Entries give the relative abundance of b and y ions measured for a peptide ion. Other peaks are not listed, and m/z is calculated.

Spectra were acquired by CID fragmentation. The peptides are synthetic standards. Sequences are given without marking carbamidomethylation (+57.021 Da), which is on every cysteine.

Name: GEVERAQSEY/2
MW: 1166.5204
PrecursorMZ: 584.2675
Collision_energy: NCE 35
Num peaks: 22
182.081 14 y1
187.071 4 b2
286.140 6 b3
311.124 6 y2
377.180 1 y6(2+)
385.693 2 b7(2+)
398.156 36 y3
415.182 5 b4
429.209 5 b8(2+)
491.235 27 y8(2+)
493.731 80 b9(2+)
526.214 10 y4
555.757 2 y9(2+)
571.283 16 b5
597.251 7 y5
642.321 20 b6
753.353 13 y6
770.379 100 b7
857.411 28 b8
882.395 14 y7
981.464 9 y8
986.454 51 b9

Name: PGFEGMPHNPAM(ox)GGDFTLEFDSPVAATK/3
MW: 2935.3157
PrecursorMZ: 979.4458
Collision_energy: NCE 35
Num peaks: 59
302.150 5 b3
319.198 6 y3
390.235 14 y4
427.187 1 b8(2+)
431.193 15 b4
484.208 6 b9(2+)
488.214 4 b5
489.303 2 y5
568.253 11 b11(2+)
586.356 14 y6
589.309 4 y11(2+)
619.254 12 b6
639.832 6 y12(2+)
641.771 15 b12(2+)
670.282 5 b13(2+)
673.388 51 y7
698.792 11 b14(2+)
713.367 21 y13(2+)
716.307 9 b7
756.306 40 b15(2+)
770.880 6 y14(2+)
788.415 52 y8
799.391 5 y15(2+)
827.902 9 y16(2+)
829.840 26 b16(2+)
853.366 22 b8
880.364 35 b17(2+)
901.419 22 y17(2+)
935.483 100 y9
936.906 45 b18(2+)
967.409 66 b9
1001.427 55 b19(2+)
1042.486 18 y20(2+)
1064.526 73 y10
1074.961 31 b20(2+)
1111.015 4 y21(2+)
1132.475 56 b21(2+)
1135.499 21 b11
1159.542 69 y22(2+)
1175.991 19 b22(2+)
1177.610 59 y11
1224.517 14 b23(2+)
1253.573 30 y24(2+)
1274.051 11 b24(2+)
1278.658 39 y12
1282.534 19 b12
1309.570 16 b25(2+)
1339.556 9 b13
1345.089 18 b26(2+)
1391.628 11 y26(2+)
1396.577 16 b14
1425.726 15 y13
1511.604 14 b15
1540.753 5 y14
1597.774 4 y15
1654.796 10 y16
1658.673 2 b16
1759.720 2 b17
1969.921 4 y19

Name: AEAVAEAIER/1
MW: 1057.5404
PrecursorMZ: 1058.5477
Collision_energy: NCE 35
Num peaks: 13
371.193 3 b4
417.246 1 y3
442.230 4 b5
488.283 30 y4
571.272 6 b6
617.325 2 y5
642.309 10 b7
688.362 2 y6
755.393 5 b8
787.431 4 y7
858.468 100 y8
884.436 2 b9
987.511 1 y9

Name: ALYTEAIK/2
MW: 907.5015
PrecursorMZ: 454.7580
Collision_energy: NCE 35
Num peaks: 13
147.113 1 y1
185.128 25 b2
331.234 1 y3
348.192 5 b3
362.697 12 y6(2+)
419.239 7 y7(2+)
449.239 3 b4
460.277 2 y4
561.324 16 y5
578.282 1 b5
649.319 1 b6
724.388 100 y6
762.403 3 b7

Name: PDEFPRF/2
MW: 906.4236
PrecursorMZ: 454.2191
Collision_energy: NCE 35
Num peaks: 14
166.086 41 y1
213.087 48 b2
322.187 6 y2
342.130 47 b3
348.179 8 y5(2+)
371.680 30 b6(2+)
405.693 5 y6(2+)
419.240 81 y3
489.198 22 b4
566.309 92 y4
586.251 3 b5
695.351 100 y5
742.352 23 b6
810.378 59 y6

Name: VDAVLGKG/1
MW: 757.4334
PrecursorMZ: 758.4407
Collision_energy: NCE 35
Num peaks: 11
215.103 2 b2
261.156 17 y3
286.140 36 b3
374.240 39 y4
385.208 26 b4
473.308 9 y5
498.292 41 b5
544.345 100 y6
555.314 32 b6
659.372 3 y7
683.409 23 b7

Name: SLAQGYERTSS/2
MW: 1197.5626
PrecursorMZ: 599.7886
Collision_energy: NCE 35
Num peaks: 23
193.082 6 y2
201.123 25 b2
272.160 18 b3
294.130 5 y3
400.219 19 b4
450.231 34 y4
453.227 7 b8(2+)
457.241 7 b5
464.212 22 y8(2+)
499.731 96 y9(2+)
503.751 28 b9(2+)
547.267 84 b10(2+)
556.273 5 y10(2+)
579.273 39 y5
620.304 8 b6
742.337 24 y6
749.346 11 b7
799.358 100 y7
905.448 20 b8
927.417 27 y8
998.454 29 y9
1006.495 26 b9
1093.527 2 b10

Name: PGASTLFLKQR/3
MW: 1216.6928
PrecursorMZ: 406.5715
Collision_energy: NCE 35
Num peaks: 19
155.081 4 b2
175.119 2 y1
216.140 1 y3(2+)
226.119 3 b3
272.682 4 y4(2+)
303.178 10 y2
313.151 1 b4
346.216 11 y5(2+)
414.198 2 b5
431.272 18 y3
453.282 3 y7(2+)
496.798 10 y8(2+)
527.282 9 b6
532.317 24 y9(2+)
544.357 14 y4
560.827 100 y10(2+)
674.351 6 b7
691.425 8 y5
787.435 1 b8

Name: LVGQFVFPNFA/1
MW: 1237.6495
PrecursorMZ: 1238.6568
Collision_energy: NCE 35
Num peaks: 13
398.240 2 b4
448.219 16 y4
545.308 5 b5
595.287 50 y5
644.377 11 b6
694.356 6 y6
791.445 100 b7
841.424 8 y7
888.498 4 b8
969.483 2 y8
1002.541 13 b9
1026.504 13 y9
1149.609 60 b10

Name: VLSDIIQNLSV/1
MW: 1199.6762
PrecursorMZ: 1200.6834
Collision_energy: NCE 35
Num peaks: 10
415.219 1 b4
528.303 4 b5
560.304 7 y5
641.387 7 b6
673.388 4 y6
769.445 11 b7
883.488 22 b8
988.531 2 y9
996.572 100 b9
1083.604 31 b10